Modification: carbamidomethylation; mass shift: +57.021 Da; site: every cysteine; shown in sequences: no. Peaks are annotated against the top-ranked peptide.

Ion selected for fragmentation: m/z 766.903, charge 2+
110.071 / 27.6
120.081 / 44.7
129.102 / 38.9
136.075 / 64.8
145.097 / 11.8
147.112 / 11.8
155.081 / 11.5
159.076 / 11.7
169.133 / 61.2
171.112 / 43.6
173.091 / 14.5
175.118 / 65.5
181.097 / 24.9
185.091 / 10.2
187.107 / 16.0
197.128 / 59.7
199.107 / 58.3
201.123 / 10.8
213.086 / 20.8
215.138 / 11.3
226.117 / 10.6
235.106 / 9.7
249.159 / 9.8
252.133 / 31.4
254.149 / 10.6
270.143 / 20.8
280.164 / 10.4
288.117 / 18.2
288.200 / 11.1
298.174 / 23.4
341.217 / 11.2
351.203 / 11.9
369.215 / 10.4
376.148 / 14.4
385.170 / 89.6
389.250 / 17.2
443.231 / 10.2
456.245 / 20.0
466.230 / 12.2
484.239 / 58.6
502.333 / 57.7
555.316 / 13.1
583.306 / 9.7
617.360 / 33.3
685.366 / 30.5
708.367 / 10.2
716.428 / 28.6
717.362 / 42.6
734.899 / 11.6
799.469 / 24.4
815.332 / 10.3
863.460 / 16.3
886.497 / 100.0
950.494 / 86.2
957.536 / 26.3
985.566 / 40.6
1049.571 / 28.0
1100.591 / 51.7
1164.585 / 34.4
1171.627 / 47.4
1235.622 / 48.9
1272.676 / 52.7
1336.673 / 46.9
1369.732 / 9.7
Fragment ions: 175.118 y1 +R; 288.200 y2 +I; 389.250 y3 +T; 502.333 y4 +L; 617.360 y5 +D; 716.428 y6 +V; 863.460 y7 +M(ox); 950.494 y8 +S; 1049.571 y9 +V; 1164.585 y10 +D; 1235.622 y11 +A; 1336.673 y12 +T; 717.362 y13 2+ +P; 197.128 b2 +VP; 298.174 b3 +T; 369.215 b4 +A; 484.239 b5 +D; 583.306 b6 +V; 799.469 y7-CH4SO; 886.497 y8-CH4SO; 985.566 y9-CH4SO; 1100.591 y10-CH4SO; 1171.627 y11-CH4SO; 1272.676 y12-CH4SO; 1369.732 y13-CH4SO; 685.366 y13-CH4SO 2+; 708.367 y13-H2O 2+; 280.164 b3-H2O; 351.203 b4-H2O; 466.230 b5-H2O; 169.133 a2; 341.217 a4; 456.245 a5; 734.899 precursor-CH4SO 2+; 145.097 TA-CO internal; 155.081 TA-H2O internal; 171.112 PT-CO internal; 173.091 TA internal; 181.097 PT-H2O internal; 187.107 VS internal; 199.107 PT internal; 215.138 LT internal; 252.133 PTA-H2O internal; 270.143 PTA internal; 288.117 TAD internal; 385.170 PTAD internal
Call: VPTADVSM(ox)VDLTIR 99%
Calculated monoisotopic mass: 1531.7916 Da
Intensity explained: 81%
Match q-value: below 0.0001

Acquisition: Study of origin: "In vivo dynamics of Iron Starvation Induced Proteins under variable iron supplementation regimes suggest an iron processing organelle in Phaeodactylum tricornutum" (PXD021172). Sample: Phaeodactylum tricornutum. Experimental condition: material: cells. Digested with trypsin. Instrument = Q Exactive Plus.